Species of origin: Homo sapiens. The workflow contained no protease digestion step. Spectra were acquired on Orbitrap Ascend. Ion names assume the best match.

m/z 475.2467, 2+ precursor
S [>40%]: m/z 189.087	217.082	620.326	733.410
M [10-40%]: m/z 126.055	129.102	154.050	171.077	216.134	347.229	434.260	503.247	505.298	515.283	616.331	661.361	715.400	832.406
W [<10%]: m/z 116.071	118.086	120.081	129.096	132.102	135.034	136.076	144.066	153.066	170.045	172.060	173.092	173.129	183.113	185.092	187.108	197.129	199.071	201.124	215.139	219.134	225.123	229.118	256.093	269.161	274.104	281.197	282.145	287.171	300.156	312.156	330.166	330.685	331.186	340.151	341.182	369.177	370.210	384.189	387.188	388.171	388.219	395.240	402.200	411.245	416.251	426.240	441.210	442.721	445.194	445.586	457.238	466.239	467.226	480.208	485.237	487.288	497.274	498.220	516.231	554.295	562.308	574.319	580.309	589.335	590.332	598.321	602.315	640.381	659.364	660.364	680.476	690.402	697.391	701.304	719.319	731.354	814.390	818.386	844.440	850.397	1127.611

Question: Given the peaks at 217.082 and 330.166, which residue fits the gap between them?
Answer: Gap: 113.084 | Match: leucine or isoleucine (L/I) | Residue mass: 113.084

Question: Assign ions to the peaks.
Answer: 118.09 -> y(1)+ | 189.09 -> a(2)+ | 199.07 -> b(2)-H2O+ | 201.12 -> y(2)-H2O+ | 216.13 -> internal SK | 217.08 -> b(2)+ | 219.13 -> y(2)+ | 229.12 -> internal LD | 256.09 -> internal DAS-H2O | 269.16 -> internal ASK-H2O | 274.10 -> internal DAS | 287.17 -> internal ASK | 300.16 -> internal LDA | 312.16 -> b(3)-H2O+ | 330.17 -> b(3)+ | 347.23 -> y(3)+ | 387.19 -> internal LDAS | 388.22 -> internal ASKT | 402.20 -> internal DASK | 416.25 -> y(4)-H2O+ | 434.26 -> y(4)+ | 445.19 -> b(4)+ | 466.24 -> precursor-H2O++ | 487.29 -> y(5)-H2O+ | 498.22 -> b(5)-H2O+ | 505.30 -> y(5)+ | 516.23 -> b(5)+ | 602.32 -> y(6)-H2O+ | 620.33 -> y(6)+ | 715.40 -> y(7)-H2O+ | 731.35 -> b(7)+ | 733.41 -> y(7)+ | 814.39 -> b(8)-H2O+ | 832.41 -> b(8)+ | 844.44 -> y(8)-H2O+

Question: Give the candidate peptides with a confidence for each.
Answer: SELDASKTV
ID confidence: confident, 99%

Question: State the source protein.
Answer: Signal recognition particle subunit SRP72 (SRP72, O76094), residues 611 to 619.

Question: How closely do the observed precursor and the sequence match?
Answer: Theory gives m/z 475.2455; the error is then +2.6 ppm.

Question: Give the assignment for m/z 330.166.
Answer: Assignment for m/z 330.166: b(3)+, i.e. the first 3 residues (SEL), charge 1+.